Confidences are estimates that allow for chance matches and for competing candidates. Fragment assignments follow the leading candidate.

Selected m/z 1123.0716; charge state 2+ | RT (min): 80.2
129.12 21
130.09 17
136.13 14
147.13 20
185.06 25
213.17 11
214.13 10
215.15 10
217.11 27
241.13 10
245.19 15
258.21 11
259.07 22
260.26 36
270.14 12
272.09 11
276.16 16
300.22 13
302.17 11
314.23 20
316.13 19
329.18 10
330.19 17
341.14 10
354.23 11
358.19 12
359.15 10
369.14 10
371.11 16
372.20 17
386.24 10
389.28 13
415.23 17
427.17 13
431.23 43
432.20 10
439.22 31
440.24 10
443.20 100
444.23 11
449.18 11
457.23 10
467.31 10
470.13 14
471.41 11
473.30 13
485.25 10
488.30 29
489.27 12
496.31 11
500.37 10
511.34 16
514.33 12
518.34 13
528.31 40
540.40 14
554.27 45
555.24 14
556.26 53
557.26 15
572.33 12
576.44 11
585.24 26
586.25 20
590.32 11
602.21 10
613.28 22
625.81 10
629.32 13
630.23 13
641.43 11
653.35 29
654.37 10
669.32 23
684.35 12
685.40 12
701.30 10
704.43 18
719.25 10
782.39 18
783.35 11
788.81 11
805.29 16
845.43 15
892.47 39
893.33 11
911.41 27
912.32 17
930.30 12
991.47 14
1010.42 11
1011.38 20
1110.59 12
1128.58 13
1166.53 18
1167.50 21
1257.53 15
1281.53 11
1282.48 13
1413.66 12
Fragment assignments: 147.13 y1; 260.26 y2; 489.27 y4; 576.44 y5; 704.43 y7; 805.29 y8; 892.47 y9; 991.47 y10; 496.31 y10++; 1128.58 y11; 1257.53 y12; 1413.66 y14; 845.43 y16++; 185.06 b2; 314.23 b3; 443.20 b4; 556.26 b5; 669.32 b6; 129.12 y1-H2O; 358.19 y3-NH3; 1110.59 y11-H2O; 415.23 a4; 528.31 a5; 641.43 a6; 629.32 y6-H2O or y12++; 136.13 imm. Y; 444.23 b4 M+1; 557.26 b5 M+1; 893.33 y9 M+1
Possible peptides:
* LAEEIIYGVEHVSTGASNDIK | 0.99
Modifications: none
Precursor mass error: +0.6 ppm
Share of listed intensity explained: 37%
Bonds covered: 16 of 20
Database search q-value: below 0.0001
Neutral mass: 2244.129 Da

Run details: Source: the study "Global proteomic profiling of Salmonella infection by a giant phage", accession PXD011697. The biological source of the sample is Salmonella phage SPN3US. Proteins were proteolysed with trypsin. MS/MS acquired on Orbitrap Fusion Lumos. Fragment m/z values are accurate only to about 0.5.